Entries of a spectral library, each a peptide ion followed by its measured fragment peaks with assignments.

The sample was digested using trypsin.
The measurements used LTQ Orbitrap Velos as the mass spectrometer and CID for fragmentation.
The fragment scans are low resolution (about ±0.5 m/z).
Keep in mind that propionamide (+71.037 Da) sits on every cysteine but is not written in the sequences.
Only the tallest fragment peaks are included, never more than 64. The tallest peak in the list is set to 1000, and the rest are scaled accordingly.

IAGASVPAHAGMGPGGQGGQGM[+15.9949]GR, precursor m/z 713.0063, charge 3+
m/z 285.1 intensidad 16
m/z 297.0 intensidad 18
m/z 313.3 intensidad 21 "b4"
m/z 372.3 intensidad 15
m/z 410.3 intensidad 47
m/z 432.6 intensidad 15
m/z 436.2 intensidad 30 "y4"
m/z 471.4 intensidad 18
m/z 481.3 intensidad 48 "b6-H2O"
m/z 482.4 intensidad 15 "b6-H2O iso1"
m/z 499.3 intensidad 48 "b6"
m/z 500.5 intensidad 22
m/z 509.5 intensidad 80 "y11^2"
m/z 538.0 intensidad 111 "y12^2"
m/z 538.8 intensidad 17
m/z 638.5 intensidad 19
m/z 639.5 intensidad 15
m/z 646.0 intensidad 80
m/z 651.8 intensidad 101 "y22^3"
m/z 652.5 intensidad 47
m/z 668.1 intensidad 14
m/z 669.6 intensidad 25
m/z 675.6 intensidad 55
m/z 678.4 intensidad 67 "y7"
m/z 679.4 intensidad 31 "y7 iso1"
m/z 691.7 intensidad 20
m/z 695.5 intensidad 14
m/z 696.5 intensidad 14
m/z 701.2 intensidad 24
m/z 704.1 intensidad 14
m/z 721.7 intensidad 18
m/z 730.7 intensidad 24 "b17^2"
m/z 736.2 intensidad 29 "y16^2"
m/z 771.7 intensidad 17
m/z 788.1 intensidad 14
m/z 811.4 intensidad 59
m/z 820.1 intensidad 1000 "y18^2"
m/z 821.0 intensidad 333
m/z 842.7 intensidad 19
m/z 851.7 intensidad 26 "b20^2"
m/z 860.7 intensidad 22
m/z 863.5 intensidad 18
m/z 869.8 intensidad 174 "y19^2"
m/z 870.5 intensidad 85
m/z 904.1 intensidad 27
m/z 913.2 intensidad 474 "y20^2"
m/z 914.1 intensidad 179
m/z 945.5 intensidad 19
m/z 946.2 intensidad 16
m/z 948.8 intensidad 46 "y21^2"
m/z 949.6 intensidad 32
m/z 953.8 intensidad 24 "b22^2"
m/z 968.2 intensidad 33
m/z 969.1 intensidad 19
m/z 977.2 intensidad 882 "y22^2"
m/z 978.1 intensidad 279
m/z 1003.9 intensidad 20
m/z 1012.7 intensidad 125 "y23^2"
m/z 1013.7 intensidad 72
m/z 1017.6 intensidad 23 "y11"
m/z 1063.7 intensidad 40 "b12"
m/z 1064.6 intensidad 22 "b12 iso1"
m/z 1120.7 intensidad 23 "b13"
m/z 1121.6 intensidad 17 "b13 iso1"
ID confidence: confident

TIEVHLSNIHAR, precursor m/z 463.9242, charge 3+
m/z 187.1 intensidad 133 "a2"
m/z 215.1 intensidad 51 "b2"
m/z 246.1 intensidad 13
m/z 344.1 intensidad 16
m/z 349.3 intensidad 18
m/z 363.0 intensidad 146
m/z 363.7 intensidad 22
m/z 383.2 intensidad 31 "y3"
m/z 386.6 intensidad 59
m/z 392.7 intensidad 61
m/z 405.8 intensidad 37
m/z 430.4 intensidad 27
m/z 443.4 intensidad 17
m/z 445.2 intensidad 22
m/z 446.3 intensidad 24
m/z 447.3 intensidad 21
m/z 448.5 intensidad 12
m/z 449.4 intensidad 12
m/z 451.5 intensidad 39
m/z 452.3 intensidad 13
m/z 454.1 intensidad 23
m/z 455.1 intensidad 29
m/z 455.8 intensidad 31
m/z 474.4 intensidad 92 "y8^2"
m/z 517.8 intensidad 22
m/z 523.9 intensidad 124 "y9^2"
m/z 537.6 intensidad 57
m/z 552.5 intensidad 22
m/z 570.5 intensidad 19
m/z 571.4 intensidad 11
m/z 579.5 intensidad 276 "y10-H2O^2"
m/z 580.5 intensidad 33
m/z 588.5 intensidad 1000 "y10^2"
m/z 589.3 intensidad 41
m/z 608.9 intensidad 35
m/z 610.4 intensidad 14
m/z 637.5 intensidad 53
m/z 638.4 intensidad 16
m/z 645.0 intensidad 47 "y11^2"
m/z 695.4 intensidad 25
m/z 697.4 intensidad 37 "y6"
m/z 698.4 intensidad 19 "y6 iso1"
m/z 713.4 intensidad 16
m/z 724.4 intensidad 10
m/z 725.5 intensidad 15
m/z 810.6 intensidad 18
ID confidence: confident